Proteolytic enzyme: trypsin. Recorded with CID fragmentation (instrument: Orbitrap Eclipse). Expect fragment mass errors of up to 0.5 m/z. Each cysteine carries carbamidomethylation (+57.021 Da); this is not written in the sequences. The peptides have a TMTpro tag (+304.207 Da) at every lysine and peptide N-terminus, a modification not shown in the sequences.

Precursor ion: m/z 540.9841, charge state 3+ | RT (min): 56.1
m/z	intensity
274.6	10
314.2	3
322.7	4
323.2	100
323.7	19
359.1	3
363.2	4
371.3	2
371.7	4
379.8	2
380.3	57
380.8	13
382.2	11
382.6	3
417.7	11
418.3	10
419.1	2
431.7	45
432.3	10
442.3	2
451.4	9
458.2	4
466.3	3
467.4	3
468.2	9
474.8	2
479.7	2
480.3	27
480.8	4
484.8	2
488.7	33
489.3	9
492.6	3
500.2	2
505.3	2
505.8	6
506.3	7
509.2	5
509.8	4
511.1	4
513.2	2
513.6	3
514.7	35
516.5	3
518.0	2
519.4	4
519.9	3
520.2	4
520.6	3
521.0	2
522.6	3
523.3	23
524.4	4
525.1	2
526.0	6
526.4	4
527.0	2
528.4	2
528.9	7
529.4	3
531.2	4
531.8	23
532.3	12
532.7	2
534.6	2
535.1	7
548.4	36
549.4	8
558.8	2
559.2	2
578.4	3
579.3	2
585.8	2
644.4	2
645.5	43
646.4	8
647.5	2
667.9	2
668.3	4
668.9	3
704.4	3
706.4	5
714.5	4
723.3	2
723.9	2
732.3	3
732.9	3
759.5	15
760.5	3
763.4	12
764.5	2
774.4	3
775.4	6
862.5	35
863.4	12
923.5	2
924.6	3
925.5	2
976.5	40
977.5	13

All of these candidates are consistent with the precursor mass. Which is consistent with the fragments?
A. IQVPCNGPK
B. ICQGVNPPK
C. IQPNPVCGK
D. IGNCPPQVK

Which one? B, ICQGVNPPK.

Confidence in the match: 99%
Annotated peaks: 274.6 [y2++], 323.2 [y3++], 380.3 [y4++], 382.2 [b4++], 418.3 [b1], 419.1 [b1 M+1], 431.7 [b5++], 451.4 [y1], 488.7 [b6++], 548.4 [y2], 549.4 [y2 M+1], 578.4 [b2], 645.5 [y3], 646.4 [y3 M+1], 706.4 [b3], 759.5 [y4], 760.5 [y4 M+1], 763.4 [b4], 764.5 [b4 M+1], 862.5 [b5], 863.4 [b5 M+1], 976.5 [b6], 977.5 [b6 M+1]